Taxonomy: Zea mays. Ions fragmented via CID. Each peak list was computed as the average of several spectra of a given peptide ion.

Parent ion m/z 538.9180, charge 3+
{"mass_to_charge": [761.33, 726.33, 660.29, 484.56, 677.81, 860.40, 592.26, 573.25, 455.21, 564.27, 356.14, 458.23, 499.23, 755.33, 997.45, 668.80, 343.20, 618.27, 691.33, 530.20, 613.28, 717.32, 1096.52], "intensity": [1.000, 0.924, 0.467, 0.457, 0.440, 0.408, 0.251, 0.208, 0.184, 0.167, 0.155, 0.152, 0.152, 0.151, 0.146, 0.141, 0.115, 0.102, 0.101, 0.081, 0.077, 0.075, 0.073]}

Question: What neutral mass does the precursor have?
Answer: The expression (m/z − 1.00728) × 3 evaluates to 1613.732 Da.

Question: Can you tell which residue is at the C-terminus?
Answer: The residue is arginine (R).

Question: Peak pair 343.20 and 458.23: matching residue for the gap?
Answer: That is a gap of 115.03, so it matches aspartate (D) (residue mass 115.03).

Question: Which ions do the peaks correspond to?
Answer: 343.20: y3, 356.14: internal-PEE, 455.21: internal-PEEV, 458.23: y4, 484.56: y13 3+, 499.23: y9 2+, 573.25: y5, 592.26: internal-PEEVH, 613.28: y11 2+, 618.27: b5, 660.29: y6, 668.80: y12-H2O 2+, 677.81: y12 2+, 691.33: internal-PEEVHV, 717.32: y13-H2O 2+, 726.33: y13 2+, 755.33: b6, 761.33: y7, 860.40: y8, 997.45: y9, 1096.52: y10

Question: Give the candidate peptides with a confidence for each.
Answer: YPEEVHVTSDDAPR
Certainty: confident